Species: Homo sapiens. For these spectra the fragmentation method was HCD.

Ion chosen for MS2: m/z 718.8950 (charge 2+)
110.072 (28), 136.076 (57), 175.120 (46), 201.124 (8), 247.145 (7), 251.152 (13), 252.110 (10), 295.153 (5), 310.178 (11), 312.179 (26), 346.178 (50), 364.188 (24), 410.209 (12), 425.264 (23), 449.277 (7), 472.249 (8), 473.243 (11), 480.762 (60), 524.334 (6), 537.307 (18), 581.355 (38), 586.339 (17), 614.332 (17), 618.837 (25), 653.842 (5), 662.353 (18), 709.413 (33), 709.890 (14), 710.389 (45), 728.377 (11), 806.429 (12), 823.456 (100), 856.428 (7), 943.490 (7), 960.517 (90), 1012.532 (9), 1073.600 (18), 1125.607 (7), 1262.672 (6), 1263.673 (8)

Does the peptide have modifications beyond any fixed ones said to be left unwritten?
None to report.

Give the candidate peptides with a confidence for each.
LSYLHNQGVIHR 0.99

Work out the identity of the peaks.
| m/z | ion |
|---|---|
| 175.120 | y1 |
| 312.179 | y2 |
| 425.264 | y3 |
| 524.334 | y4 |
| 581.355 | y5 |
| 709.413 | y6 |
| 823.456 | y7 |
| 960.517 | y8 |
| 480.762 | y8++ |
| 1073.600 | y9 |
| 537.307 | y9++ |
| 618.837 | y10++ |
| 662.353 | y11++ |
| 201.124 | b2 |
| 364.188 | b3 |
| 614.332 | b5 |
| 728.377 | b6 |
| 856.428 | b7 |
| 1012.532 | b9 |
| 1125.607 | b10 |
| 1262.672 | b11 |
| 295.153 | y2-NH3 |
| 806.429 | y7-NH3 |
| 943.490 | y8-NH3 |
| 472.249 | y8-NH3++ |
| 653.842 | y11-NH3++ |
| 346.178 | b3-H2O |
| 586.339 | a5 |
| 709.890 | precursor-H2O++ |
| 251.152 | internal LH |
| 252.110 | internal HN |
| 110.072 | immonium H |
| 136.076 | immonium Y |
| 1263.673 | b11 isotope |

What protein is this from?
Serine/threonine-protein kinase PAK 5 (PAK5, Q9P286), residues 556 to 567.